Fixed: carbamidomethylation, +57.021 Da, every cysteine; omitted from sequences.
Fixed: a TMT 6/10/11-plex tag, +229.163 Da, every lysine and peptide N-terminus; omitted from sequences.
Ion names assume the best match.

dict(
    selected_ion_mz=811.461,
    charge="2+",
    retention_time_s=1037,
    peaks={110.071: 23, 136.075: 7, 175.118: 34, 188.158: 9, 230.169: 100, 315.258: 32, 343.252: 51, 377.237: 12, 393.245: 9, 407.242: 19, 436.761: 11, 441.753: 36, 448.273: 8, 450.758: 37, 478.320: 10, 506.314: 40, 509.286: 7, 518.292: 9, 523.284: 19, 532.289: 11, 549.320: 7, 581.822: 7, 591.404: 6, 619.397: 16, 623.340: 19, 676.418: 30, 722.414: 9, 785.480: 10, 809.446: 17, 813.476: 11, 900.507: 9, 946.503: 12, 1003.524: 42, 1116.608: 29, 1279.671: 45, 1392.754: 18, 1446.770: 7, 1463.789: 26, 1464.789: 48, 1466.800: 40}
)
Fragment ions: 175.118 -> y1, 722.414 -> y6, 809.446 -> y7, 946.503 -> y8, 1003.524 -> y9, 1116.608 -> y10, 1279.671 -> y11, 343.252 -> b1, 506.314 -> b2, 619.397 -> b3, 676.418 -> b4, 813.476 -> b5, 900.507 -> b6, 450.758 -> b6++, 532.289 -> b7++, 581.822 -> b8++, 441.753 -> b6-H2O++, 523.284 -> b7-H2O++, 623.340 -> b9-H2O++, 315.258 -> a1, 478.320 -> a2, 591.404 -> a3, 785.480 -> a5, 110.071 -> Imm-H, 136.075 -> Imm-Y, 230.169 -> tag ion
Candidates:
#1 LYLGHSYVTAIR	99%
Modifications: only the fixed ones
Monoisotopic mass: 1620.9191 Da
Intensity explained: 74%
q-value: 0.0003

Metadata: Digestion was done with trypsin. Fragmentation technique: HCD.